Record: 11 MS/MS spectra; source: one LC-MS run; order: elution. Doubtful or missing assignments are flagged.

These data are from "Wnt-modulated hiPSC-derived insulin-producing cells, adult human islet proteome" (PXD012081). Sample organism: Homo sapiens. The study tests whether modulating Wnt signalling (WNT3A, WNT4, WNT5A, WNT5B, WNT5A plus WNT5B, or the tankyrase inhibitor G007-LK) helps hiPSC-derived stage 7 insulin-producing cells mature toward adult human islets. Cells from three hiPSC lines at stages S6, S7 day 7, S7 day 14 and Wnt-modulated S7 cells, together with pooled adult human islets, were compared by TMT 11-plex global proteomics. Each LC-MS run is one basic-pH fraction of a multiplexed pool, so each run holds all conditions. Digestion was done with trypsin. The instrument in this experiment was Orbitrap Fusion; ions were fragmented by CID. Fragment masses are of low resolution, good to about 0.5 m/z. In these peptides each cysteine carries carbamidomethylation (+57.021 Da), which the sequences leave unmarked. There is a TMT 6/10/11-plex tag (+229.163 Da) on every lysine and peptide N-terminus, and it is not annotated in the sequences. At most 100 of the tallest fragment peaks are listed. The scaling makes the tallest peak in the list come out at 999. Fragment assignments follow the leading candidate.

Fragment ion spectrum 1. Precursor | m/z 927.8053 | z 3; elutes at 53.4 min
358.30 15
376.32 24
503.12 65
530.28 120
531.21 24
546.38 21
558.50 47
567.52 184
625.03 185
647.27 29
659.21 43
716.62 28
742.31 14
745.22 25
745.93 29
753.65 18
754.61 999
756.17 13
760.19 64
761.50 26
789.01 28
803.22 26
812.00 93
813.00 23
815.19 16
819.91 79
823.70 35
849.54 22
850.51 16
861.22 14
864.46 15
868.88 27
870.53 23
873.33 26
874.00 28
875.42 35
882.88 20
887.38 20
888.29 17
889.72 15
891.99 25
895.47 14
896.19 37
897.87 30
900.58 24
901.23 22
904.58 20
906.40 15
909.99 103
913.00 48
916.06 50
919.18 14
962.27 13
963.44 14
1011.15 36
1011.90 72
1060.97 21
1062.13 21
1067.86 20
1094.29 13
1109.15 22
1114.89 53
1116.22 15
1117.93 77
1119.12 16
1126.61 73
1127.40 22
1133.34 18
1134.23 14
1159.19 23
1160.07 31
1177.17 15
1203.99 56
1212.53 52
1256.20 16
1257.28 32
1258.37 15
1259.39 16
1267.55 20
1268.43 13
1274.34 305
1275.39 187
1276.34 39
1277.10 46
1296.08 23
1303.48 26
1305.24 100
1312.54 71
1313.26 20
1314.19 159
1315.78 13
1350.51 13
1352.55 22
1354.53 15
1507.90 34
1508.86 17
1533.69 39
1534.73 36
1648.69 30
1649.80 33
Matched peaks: 754.61 y10 2+, 1274.34 b10, 1275.39 b10 13C, 625.03 y7 2+, 567.52 y6 2+, 530.28 b3, 812.00 y11 2+, 1126.61 y17 2+, 760.19 b5, 1212.53 y19 2+, 659.21 b4, 1533.69 b13, 1534.73 b13 13C, 1507.90 y10, 1649.80 b14 13C, 1648.69 b14, 647.27 y4, 868.88 y12 2+, 531.21 b3 13C, 376.32 y1, 1062.13 y16 2+, 546.38 y3, 1508.86 y10 13C
Peptide call: QGDETPSTNN(+0.98)GSDDEKTGLK, confident

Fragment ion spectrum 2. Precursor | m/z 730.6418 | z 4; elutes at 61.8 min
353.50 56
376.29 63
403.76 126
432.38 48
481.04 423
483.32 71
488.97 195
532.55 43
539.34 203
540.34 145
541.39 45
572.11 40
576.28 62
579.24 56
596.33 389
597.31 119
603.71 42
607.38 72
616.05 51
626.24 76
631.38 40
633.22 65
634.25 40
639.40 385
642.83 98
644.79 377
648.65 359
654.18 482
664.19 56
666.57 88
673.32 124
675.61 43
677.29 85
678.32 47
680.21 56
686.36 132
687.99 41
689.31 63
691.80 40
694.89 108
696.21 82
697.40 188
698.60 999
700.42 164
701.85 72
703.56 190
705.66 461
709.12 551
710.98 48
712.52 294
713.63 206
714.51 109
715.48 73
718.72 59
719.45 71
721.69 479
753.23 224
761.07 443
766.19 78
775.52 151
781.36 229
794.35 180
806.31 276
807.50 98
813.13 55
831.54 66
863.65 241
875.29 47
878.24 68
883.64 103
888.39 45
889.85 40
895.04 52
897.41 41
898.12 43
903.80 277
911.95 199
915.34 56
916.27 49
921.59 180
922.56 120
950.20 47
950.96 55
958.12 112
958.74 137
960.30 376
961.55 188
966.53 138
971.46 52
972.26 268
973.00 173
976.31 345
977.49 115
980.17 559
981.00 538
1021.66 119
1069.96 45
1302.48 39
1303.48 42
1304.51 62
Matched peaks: 980.17 b17 2+, 709.12 y7, 654.18 b17 3+, 705.66 b19 3+, 761.07 b12 2+, 481.04 y10 2+, 596.33 y6, 960.30 y10, 806.31 y8, 863.65 y9, 781.36 b7, 539.34 y5, 911.95 b16 2+, 703.56 b11 2+, 794.35 y23 3+ or b22 3+, 700.42 y15 2+, 775.52 b21 3+, 403.76 y8 2+, 1021.66 y19 2+, 597.31 y6 13C, 883.64 b15 2+ or b25 3+, 807.50 y8 13C, 483.32 b3, 579.24 y6-NH3, 1069.96 y20 2+
Peptide call: GPVGPSGPP(+15.99)GKDGTSGHPGPIGPP(+15.99)GPR, tentative

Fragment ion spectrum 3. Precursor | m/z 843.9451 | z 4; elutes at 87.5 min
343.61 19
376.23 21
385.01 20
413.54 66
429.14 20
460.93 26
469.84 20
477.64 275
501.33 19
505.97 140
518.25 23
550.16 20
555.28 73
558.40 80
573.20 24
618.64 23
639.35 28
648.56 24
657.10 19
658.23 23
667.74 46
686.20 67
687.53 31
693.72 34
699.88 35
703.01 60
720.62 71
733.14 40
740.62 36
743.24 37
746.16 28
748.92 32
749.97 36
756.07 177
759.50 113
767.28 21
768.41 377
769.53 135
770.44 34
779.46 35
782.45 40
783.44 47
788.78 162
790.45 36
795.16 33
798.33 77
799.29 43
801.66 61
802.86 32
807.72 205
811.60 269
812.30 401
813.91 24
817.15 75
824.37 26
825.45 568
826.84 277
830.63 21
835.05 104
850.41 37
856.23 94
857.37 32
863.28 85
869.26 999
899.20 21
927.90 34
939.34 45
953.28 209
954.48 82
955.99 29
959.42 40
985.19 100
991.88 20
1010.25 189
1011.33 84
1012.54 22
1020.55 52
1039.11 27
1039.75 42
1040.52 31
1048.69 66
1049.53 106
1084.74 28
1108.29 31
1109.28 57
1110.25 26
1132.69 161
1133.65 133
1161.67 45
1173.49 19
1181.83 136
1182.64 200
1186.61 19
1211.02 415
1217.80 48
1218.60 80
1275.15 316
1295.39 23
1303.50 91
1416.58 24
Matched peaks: none
Peptide call: no peptide assigned

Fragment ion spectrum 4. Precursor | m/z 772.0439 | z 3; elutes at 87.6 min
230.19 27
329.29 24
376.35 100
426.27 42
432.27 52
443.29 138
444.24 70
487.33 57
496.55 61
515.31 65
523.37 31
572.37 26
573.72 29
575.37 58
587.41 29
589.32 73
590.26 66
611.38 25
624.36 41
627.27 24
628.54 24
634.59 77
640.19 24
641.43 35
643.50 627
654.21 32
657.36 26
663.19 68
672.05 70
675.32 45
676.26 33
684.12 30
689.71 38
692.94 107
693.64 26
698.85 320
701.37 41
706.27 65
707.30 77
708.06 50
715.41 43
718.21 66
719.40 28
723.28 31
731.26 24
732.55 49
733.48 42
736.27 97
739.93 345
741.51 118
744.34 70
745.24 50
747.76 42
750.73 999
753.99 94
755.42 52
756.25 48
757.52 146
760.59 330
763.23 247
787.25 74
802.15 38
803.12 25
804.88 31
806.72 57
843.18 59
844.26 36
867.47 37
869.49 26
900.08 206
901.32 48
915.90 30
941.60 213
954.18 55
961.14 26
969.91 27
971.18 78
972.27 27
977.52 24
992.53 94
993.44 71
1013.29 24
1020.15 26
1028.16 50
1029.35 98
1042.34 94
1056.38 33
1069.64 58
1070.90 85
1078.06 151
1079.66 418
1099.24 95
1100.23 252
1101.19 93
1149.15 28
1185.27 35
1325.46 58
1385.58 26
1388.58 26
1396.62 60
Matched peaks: none
Peptide call: none found

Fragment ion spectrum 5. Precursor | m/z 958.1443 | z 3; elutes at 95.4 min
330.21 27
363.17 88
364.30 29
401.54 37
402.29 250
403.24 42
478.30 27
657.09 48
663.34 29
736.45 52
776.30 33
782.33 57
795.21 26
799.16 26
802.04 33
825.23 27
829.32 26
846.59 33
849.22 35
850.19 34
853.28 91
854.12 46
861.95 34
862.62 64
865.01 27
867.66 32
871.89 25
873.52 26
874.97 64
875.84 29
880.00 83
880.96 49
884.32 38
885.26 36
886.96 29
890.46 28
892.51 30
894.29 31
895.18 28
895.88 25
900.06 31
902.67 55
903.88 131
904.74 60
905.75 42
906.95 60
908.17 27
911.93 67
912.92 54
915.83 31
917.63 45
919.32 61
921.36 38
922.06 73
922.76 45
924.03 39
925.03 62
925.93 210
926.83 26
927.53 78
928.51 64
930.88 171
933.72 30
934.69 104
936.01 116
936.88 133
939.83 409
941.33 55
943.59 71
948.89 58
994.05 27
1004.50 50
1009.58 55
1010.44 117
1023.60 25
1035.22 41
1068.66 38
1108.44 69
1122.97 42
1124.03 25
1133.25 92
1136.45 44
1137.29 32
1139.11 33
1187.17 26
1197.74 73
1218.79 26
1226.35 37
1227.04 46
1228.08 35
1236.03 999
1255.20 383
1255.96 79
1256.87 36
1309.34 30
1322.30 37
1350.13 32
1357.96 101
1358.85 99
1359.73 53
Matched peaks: 1236.03 y21 2+, 939.83 b15 2+, 1255.20 b20 2+, 402.29 b2, 930.88 b15-H2O 2+ or b15-NH3 2+, 1010.44 y16 2+, 1133.25 b18 2+, 853.28 b7 or y13-H2O 2+, 363.17 y3, 403.24 b2 13C, 364.30 y3 13C, 478.30 y4
Peptide call: GDPTGPVPVVGKGEEEEEEDGMR isolated at M+1, confident

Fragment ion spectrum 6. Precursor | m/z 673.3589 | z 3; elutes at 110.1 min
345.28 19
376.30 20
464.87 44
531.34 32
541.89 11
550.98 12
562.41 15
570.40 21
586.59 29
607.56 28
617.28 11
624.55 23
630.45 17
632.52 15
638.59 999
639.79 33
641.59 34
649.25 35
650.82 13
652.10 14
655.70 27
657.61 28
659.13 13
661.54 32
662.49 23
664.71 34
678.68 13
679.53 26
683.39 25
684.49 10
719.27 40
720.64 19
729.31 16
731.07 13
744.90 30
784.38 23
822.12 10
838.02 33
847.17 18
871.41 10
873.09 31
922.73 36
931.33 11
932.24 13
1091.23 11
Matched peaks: 719.27 y7, 922.73 b18 2+, 641.59 b12-H2O 2+, 531.34 y5, 873.09 b17 2+, 586.59 b11 2+, 683.39 b5, 784.38 b6, 570.40 b4, 684.49 b5 13C
Peptide call: AIGVLTSGGDAQGMN(+0.98)AAVR, leaning

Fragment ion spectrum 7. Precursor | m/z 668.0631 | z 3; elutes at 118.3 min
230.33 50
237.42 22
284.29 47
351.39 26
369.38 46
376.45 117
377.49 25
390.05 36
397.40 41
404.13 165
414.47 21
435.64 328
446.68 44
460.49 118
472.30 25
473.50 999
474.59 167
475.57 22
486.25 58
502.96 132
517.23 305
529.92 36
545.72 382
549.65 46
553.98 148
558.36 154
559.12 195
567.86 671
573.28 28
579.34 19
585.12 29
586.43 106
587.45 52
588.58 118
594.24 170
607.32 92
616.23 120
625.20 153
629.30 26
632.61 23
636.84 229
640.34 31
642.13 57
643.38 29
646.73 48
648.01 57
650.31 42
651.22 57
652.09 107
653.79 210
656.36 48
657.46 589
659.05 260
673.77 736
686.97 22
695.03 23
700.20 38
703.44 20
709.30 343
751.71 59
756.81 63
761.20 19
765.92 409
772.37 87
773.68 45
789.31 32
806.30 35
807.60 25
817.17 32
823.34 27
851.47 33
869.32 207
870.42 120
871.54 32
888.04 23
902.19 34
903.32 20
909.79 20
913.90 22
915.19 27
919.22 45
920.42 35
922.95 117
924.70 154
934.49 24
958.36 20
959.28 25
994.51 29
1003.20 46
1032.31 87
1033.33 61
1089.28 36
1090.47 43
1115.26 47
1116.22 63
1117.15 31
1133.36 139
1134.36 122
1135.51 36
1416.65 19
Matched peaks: 473.50 y2, 673.77 b9 2+, 657.46 y4, 765.92 b11 2+, 709.30 b10 2+, 435.64 y6 2+, 517.23 b6 2+, 869.32 y6, 474.59 y2 13C, 404.13 b4 2+, 558.36 b7-H2O 2+, 1133.36 b7, 1134.36 b7 13C, 870.42 y6 13C, 616.23 b8 2+, 460.49 b5 2+, 586.43 y3, 607.32 b8-NH3 2+ or b8-H2O 2+, 1032.31 b6, 772.37 y5, 1033.33 b6 13C, 587.45 y3 13C, 806.30 b4, 789.31 b4-NH3, 640.34 y4-NH3, 1416.65 b10
Peptide call: QRYEILTPN(+0.98)AIPK, fairly confident or Q(+0.98)RYEILTPNAIPK, doubtful
The doubt is over which residue is modified.

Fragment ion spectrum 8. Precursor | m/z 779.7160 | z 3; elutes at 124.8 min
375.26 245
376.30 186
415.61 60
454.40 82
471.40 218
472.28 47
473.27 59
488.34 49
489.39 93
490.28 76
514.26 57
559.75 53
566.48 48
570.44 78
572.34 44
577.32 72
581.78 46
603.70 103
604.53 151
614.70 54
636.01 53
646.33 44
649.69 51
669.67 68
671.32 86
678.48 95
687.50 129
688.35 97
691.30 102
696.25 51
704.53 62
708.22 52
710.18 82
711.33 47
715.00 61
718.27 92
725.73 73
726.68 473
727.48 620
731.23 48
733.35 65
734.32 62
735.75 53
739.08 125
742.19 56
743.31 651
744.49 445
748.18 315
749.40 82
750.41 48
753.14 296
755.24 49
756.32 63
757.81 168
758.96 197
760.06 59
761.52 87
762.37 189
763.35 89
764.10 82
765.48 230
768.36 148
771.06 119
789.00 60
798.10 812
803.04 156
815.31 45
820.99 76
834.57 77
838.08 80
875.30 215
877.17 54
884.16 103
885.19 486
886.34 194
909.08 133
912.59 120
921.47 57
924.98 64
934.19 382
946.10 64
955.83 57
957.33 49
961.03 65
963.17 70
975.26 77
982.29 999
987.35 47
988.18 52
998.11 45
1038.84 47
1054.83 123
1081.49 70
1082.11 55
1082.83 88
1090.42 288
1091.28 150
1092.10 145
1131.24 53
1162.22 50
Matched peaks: 982.29 b18 2+, 798.10 y15 2+ or b14 2+, 743.31 y7 or b6, 885.19 y9, 726.68 b12 2+, 748.18 y14 2+, 375.26 y3, 886.34 y9 13C, 762.37 b13 2+, 912.59 y18 2+, 603.70 b10 2+, 884.16 y17 2+, 691.30 y13 2+, 514.26 b3, 646.33 y6
Peptide call: GQVGGDVNVEMDAAPGVDLSR plus a sodium ion in place of a proton (+21.982 Da), site not determined, fairly confident

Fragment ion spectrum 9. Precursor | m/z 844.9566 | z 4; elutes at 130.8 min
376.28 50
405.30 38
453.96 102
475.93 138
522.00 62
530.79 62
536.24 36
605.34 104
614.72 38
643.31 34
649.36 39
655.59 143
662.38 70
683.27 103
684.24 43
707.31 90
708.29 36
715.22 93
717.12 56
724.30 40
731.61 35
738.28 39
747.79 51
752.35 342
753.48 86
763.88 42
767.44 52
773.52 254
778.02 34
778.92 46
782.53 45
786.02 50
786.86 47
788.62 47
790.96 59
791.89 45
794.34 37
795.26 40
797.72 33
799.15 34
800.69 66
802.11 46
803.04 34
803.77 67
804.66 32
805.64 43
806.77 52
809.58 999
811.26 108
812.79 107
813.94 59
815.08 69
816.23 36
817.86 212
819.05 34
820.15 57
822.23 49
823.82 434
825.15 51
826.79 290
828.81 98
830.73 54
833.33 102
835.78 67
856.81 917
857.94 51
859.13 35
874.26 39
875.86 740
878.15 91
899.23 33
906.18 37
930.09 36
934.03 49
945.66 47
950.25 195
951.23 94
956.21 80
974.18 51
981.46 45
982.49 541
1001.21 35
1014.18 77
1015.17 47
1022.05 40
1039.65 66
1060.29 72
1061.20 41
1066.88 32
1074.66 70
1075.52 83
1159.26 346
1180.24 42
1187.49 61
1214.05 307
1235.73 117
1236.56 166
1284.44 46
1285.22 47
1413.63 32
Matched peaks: 809.58 b7, 856.81 y26 3+, 875.86 y27 3+, 982.49 y19 2+, 1159.26 y23 2+, 752.35 b6, 1214.05 b23 2+, 950.25 y10, 1236.56 y25 2+, 655.59 y19 3+, 475.93 y10 2+, 683.27 y7, 453.96 b8 2+, 951.23 y10 13C, 707.31 b14 2+, 753.48 b6 13C, 1075.52 y21 2+, 684.24 y7 13C, 1413.63 b14
Peptide call: GPTGPIGPPGPAGQP(+15.99)GDKGEGGAPGLP(+15.99)GIAGPR, doubtful or GPTGPIGPPGPAGQP(+15.99)GDKGEGGAP(+15.99)GLPGIAGPR, doubtful
The doubt is over which residue is modified.

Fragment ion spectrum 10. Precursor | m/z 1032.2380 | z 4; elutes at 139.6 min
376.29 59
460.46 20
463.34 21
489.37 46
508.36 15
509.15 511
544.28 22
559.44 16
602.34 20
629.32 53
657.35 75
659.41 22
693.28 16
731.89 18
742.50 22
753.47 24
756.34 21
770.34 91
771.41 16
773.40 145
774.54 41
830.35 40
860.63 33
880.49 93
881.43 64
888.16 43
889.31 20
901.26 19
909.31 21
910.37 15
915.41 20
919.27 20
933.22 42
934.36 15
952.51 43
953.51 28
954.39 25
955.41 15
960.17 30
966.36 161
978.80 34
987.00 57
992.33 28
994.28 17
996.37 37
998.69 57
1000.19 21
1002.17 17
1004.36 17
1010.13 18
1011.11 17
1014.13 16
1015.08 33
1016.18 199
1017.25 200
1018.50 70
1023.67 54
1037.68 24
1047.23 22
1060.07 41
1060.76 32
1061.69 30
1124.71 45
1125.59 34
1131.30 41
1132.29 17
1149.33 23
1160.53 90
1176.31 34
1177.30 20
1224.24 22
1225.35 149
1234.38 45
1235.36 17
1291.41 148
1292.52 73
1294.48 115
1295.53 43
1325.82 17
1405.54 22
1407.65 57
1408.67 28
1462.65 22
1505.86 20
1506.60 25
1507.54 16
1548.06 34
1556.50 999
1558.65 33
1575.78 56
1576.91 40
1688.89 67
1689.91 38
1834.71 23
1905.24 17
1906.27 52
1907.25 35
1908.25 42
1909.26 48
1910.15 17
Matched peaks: 509.15 y7 2+ or b7 2+, 1016.18 y7 or b7, 880.49 b11 2+, 770.34 b5-H2O, 1160.53 b17 2+, 919.27 y6, 771.41 b5-H2O 13C
Peptide call: AVSDWIDEQEKGSSEQAESDNMDVPPEDDSK isolated at M+1, leaning or AVSDWIDEQEKGSSEQAESDN(+0.98)MDVPPEDDSK, doubtful

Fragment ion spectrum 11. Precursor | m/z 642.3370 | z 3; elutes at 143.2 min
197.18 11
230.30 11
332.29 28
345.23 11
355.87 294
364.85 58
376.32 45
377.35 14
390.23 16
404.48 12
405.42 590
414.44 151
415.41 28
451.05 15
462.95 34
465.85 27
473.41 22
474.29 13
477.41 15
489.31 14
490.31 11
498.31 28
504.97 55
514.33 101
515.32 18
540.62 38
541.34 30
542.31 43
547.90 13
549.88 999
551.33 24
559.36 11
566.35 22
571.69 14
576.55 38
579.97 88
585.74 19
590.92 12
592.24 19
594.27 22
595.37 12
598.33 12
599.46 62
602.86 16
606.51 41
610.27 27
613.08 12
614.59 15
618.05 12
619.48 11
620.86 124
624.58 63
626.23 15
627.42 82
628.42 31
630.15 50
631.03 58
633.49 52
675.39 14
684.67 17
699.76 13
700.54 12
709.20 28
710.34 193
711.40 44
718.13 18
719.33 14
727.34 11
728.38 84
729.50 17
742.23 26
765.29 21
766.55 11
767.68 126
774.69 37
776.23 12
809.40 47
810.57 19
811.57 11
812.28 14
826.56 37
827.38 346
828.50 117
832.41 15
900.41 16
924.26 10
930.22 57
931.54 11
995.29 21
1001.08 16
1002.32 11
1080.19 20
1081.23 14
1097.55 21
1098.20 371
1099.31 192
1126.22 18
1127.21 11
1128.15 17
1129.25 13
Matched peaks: 549.88 y9 2+, 1098.20 y9, 827.38 b6, 710.34 b5-H2O, 1099.31 y9 13C, 414.44 b6 2+, 828.50 b6 13C, 514.33 b3, 579.97 b9 2+, 728.38 b5, 627.42 b4, 930.22 y7, 809.40 b6-H2O, 628.42 b4 13C, 498.31 b8 2+, 610.27 b4-NH3, 465.85 y7 2+, 810.57 b6-H2O 13C, 515.32 b3 13C, 729.50 b5 13C
Peptide call: NAVITVPAYFN(+0.98)DSQR, fairly confident